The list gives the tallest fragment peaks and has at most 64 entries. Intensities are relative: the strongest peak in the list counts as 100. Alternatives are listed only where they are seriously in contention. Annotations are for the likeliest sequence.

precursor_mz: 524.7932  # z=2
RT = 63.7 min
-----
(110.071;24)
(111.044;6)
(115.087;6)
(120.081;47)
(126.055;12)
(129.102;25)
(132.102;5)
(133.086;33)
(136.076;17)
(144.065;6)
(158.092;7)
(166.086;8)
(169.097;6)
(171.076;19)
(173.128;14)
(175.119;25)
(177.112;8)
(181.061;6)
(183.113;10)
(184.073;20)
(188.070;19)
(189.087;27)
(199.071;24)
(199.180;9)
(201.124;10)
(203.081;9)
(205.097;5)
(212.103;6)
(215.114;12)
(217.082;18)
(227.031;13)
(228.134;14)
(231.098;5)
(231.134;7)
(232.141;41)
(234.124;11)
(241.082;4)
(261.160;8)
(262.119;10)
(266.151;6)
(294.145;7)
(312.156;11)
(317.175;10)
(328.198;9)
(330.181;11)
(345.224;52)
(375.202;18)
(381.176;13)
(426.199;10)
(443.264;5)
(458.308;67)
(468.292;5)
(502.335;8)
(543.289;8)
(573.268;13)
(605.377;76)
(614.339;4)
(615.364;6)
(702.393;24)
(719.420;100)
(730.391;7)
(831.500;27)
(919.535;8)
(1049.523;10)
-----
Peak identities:
120.081: F immonium
158.092: y1-NH3
173.128: int SL-CO
175.119: y1
183.113: int SL-H2O
189.087: a2
199.071: b2-H2O
201.124: int SL
215.114: y2-NH3
217.082: b2
228.134: int LN
232.141: y2
234.124: int NF-CO
261.160: int FL
262.119: int NF
312.156: b3-H2O
328.198: y3-NH3
345.224: y3
375.202: int LNF
426.199: b4-H2O
458.308: y4
573.268: b5-H2O
605.377: y5
702.393: y6-NH3
719.420: y6
919.535: y8
Call: ESLNFLIGR - 0.99
Modified residues: none; Precursor mass error: +0.5 ppm; Backbone bonds with an ion: 8 of 8; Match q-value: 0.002; Protein's organism: Homo sapiens; Stretches of unproven order: none

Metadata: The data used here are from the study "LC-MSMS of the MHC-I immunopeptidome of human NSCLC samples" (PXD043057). The sample comes from Homo sapiens. Conditions of this sample: material: lung tumor tissue; clinical group: non-small cell lung carcinoma; extract: MHC class I immunoprecipitation (W6/32), eluted peptides. Enzyme field: none; sample not digested. Source instrument: orbitrap.